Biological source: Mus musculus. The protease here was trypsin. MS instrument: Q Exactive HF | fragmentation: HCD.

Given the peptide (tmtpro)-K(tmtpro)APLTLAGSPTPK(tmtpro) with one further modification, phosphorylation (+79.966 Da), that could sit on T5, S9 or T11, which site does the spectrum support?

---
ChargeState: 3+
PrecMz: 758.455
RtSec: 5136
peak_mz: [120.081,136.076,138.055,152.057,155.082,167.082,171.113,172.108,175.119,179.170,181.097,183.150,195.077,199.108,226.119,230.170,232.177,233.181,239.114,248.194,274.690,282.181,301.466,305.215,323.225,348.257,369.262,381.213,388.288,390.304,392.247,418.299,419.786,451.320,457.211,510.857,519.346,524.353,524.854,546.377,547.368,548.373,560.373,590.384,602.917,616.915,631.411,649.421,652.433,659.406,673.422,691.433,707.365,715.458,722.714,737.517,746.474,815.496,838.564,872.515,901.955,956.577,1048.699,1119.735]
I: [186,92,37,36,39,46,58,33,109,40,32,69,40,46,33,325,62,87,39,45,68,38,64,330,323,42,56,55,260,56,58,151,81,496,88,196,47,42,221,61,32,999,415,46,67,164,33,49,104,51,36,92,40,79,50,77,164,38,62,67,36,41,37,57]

The modification is located at S9, i.e. (tmtpro)-K(tmtpro)APLTLAGS(ph)PTPK(tmtpro). It is S9, and not T11, that fits y_3 at 649.421 and y_4 at 746.474. The observation of b_5 2+ at 560.373, b_6 2+ at 616.915 and b_7 2+ at 652.433 is consistent with S9 and inconsistent with T5.

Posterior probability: 99%
Explained peaks:
internal PT-CO	171.113
internal PT-H2O	181.097
internal PT	199.108
y_2 2+	274.690
internal APL	282.181
cleaved tag	305.215
b_1 2+	369.262
y_1	451.320
y_2	548.373
b_5 2+	560.373
b_6 2+	616.915
y_3-H2O	631.411
y_3	649.421
b_7 2+	652.433
b_9-H3PO4 2+	715.458
b_1	737.517
y_4	746.474
y_5-H3PO4	815.496
y_6-H3PO4	872.515
b_5	1119.735